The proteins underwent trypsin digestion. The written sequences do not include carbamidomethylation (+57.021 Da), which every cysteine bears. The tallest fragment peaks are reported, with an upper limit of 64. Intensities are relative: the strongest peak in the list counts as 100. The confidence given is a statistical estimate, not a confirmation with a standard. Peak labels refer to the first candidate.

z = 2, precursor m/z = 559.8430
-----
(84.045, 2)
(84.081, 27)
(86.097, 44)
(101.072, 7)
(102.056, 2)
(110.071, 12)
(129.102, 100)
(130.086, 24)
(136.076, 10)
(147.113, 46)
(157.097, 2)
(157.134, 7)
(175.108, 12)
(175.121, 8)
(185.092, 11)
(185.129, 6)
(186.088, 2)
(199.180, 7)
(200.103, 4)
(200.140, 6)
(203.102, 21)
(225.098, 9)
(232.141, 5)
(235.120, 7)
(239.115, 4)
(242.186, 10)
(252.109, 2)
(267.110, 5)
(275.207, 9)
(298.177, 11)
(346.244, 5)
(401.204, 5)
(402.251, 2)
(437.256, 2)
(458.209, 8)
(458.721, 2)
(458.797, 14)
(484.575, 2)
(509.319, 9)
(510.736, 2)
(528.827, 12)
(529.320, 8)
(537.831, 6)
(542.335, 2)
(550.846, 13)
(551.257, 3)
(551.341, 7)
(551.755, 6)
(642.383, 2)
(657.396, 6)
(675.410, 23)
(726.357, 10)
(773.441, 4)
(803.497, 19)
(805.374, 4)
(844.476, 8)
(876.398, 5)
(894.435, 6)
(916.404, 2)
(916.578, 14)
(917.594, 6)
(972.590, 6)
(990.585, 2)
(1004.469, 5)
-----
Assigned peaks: 147.113 y(1) +K, 275.207 y(2) +K, 346.244 y(3) +A, 675.410 y(6) +SEL, 803.497 y(7) +K, 402.251 y(7)^2, 916.578 y(8) +L, 458.797 y(8)^2, 509.319 y(9)^2 +T, 203.102 b(2) +TT, 773.441 b(7), 844.476 b(8) +A, 129.102 y(1)-H2O, 130.086 y(1)-NH3, 657.396 y(6)-H2O, 185.092 b(2)-H2O, 298.177 b(3)-H2O, 175.108 a(2), 157.134 internal LA-CO, 185.129 internal LA, 200.140 internal AK, 242.186 internal LK, 401.204 internal SELA, 84.045 immonium E-H2O, 84.081 immonium K-NH3, 86.097 immonium L/I, 102.056 immonium E
Proposed sequence: TTLKSELAKK
Confidence: 0.99
Also possible: none in contention
Precursor error: +0.7 ppm
Cleavages seen: 7 of 9
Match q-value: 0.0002
Order taken from the database: S5-L7